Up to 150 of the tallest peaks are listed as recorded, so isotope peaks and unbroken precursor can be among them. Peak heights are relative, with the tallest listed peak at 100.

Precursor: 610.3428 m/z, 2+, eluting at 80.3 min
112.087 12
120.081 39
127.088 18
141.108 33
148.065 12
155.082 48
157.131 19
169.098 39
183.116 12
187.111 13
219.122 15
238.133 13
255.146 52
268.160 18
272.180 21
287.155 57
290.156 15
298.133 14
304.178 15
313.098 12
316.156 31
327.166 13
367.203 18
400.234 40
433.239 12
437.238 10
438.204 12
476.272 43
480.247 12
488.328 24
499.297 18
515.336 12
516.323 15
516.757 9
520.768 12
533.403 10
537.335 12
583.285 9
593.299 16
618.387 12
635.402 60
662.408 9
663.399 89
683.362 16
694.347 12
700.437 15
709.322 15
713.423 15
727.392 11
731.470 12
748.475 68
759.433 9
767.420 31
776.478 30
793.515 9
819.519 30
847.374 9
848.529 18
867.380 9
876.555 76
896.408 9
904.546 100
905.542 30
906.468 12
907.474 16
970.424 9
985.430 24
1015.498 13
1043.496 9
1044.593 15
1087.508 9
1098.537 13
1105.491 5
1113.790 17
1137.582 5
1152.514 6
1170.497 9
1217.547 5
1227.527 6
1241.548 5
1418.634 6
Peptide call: FRLVFLAGPAE (confidence 99%)
Precursor error: -4.1 ppm | Intensity explained: 36% | Backbone bonds with an ion: 5 of 10 | Species: Corynebacterium glutamicum | Precursor neutral mass: 1218.671 Da | Order not shown by the fragments: F1-R2, L3-V4, A7-G8, P9-E11
Peak annotations: 112.087 [imm(R-17)]; 120.081 [imm(F)]; 287.155 [b2-17]; 304.178 [b2]; 316.156 [y3]; 400.234 [b3-17]; 499.297 [b4-17]; 516.323 [b4]; 635.402 [a5]; 663.399 [b5]; 776.478 [b6]; 876.555 [a8]; 904.546 [b8]; 905.542 [b8 isotope]

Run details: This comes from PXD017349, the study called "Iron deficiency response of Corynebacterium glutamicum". organism=Corynebacterium glutamicum ATCC 13032. The sample: strain: ATCC 13032; genotype: wild type; material: cells; medium: glucose minimal medium; time: late exponential phase; treatment: regular iron; dose: 36 µM iron. The digest was prepared with trypsin. Data were collected on TripleTOF 6600.